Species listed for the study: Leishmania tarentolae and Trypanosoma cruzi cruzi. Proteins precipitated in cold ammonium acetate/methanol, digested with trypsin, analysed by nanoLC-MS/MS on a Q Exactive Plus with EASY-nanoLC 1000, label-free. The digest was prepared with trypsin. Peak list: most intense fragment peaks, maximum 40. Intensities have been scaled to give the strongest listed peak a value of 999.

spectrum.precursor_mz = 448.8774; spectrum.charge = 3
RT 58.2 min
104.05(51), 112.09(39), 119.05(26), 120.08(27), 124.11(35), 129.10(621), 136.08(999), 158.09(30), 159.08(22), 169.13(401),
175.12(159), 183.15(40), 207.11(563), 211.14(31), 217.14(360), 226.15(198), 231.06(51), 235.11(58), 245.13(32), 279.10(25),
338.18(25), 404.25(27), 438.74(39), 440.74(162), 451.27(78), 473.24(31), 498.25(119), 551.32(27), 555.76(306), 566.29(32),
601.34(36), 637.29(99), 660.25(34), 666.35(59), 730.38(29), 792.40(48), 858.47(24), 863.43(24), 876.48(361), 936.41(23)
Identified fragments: 112.09 imm. R-NH3, 136.08 imm. Y, 158.09 y1-NH3, 159.08 internal AS, 175.12 y1, 207.11 a2, 231.06 internal DD, 235.11 b2, 279.10 internal YD, 338.18 y2, 440.74 y7++, 451.27 y3, 498.25 y8++, 555.76 y9++, 566.29 y4, 637.29 y10++, 792.40 y6-NH3, 863.43 y7-NH3
Call: AYDDASRDIYR
Match probability: 99%
Theoretical neutral mass: 1343.6106 Da
Mass error: -0.2 ppm
Matched intensity: 53%
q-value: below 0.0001
Organism: Leishmania tarentolae
Order taken from the database: A5-R7